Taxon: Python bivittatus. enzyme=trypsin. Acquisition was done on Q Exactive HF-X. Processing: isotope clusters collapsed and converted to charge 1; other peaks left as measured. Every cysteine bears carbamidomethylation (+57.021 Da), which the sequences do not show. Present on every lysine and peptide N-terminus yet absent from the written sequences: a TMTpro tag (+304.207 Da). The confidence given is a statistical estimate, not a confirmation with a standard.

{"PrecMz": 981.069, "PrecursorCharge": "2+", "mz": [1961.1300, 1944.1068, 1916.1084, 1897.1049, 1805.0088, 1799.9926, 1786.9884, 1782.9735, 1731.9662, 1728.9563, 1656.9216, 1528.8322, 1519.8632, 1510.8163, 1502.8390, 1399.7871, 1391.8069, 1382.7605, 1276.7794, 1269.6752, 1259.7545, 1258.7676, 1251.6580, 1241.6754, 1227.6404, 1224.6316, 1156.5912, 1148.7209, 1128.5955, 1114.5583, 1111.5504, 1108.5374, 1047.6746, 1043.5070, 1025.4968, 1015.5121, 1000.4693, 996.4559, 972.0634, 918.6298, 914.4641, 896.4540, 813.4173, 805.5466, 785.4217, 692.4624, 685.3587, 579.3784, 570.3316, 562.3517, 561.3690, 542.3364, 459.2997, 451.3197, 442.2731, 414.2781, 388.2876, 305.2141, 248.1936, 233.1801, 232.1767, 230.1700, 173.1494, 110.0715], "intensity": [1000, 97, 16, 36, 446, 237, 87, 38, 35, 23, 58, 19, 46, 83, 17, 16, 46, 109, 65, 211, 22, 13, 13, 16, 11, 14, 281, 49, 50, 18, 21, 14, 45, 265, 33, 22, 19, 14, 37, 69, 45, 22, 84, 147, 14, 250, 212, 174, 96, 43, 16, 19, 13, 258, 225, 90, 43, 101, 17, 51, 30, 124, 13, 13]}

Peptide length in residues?
A total of 11 residues.

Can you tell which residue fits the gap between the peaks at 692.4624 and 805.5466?
The gap equals 113.0842 and corresponds to leucine or isoleucine (L/I), which has a residue mass of 113.0841.

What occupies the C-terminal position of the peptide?
Lysine, i.e. K.

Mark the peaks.
y1 451.3197, y2 579.3784, y3 692.4624, y4 805.5466, y5 918.6298, y6 1047.6746, y7 1148.7209, y8 1276.7794, y9 1391.8069, y10 1519.8632, b1 442.2731, b2 570.3316, b3 685.3587, b4 813.4173, b5 914.4641, b6 1043.5070, b7 1156.5912, b8 1269.6752, b9 1382.7605, b10 1510.8163, y2-H2O 561.3690, y2-NH3 562.3517, y8-H2O 1258.7676, y8-NH3 1259.7545, y10-NH3 1502.8390, b5-H2O 896.4540, b6-H2O 1025.4968, b8-H2O 1251.6580, a1 414.2781, a2 542.3364, a4 785.4217, a6 1015.5121, a7 1128.5955, a8 1241.6754, precursor-H2O^2 972.0634, precursor 1961.1300, Imm-H 110.0715, whole tag 305.2141

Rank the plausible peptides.
HQDQTEIILQK, confident

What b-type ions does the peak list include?
b1, b2, b3, b4, b5, b6, b7, b8, b9 and b10.

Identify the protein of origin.
Platelet endothelial cell adhesion molecule (PECAM1, A0A9F2QZG0), residues 253 to 263.

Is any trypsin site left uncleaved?
Zero missed sites.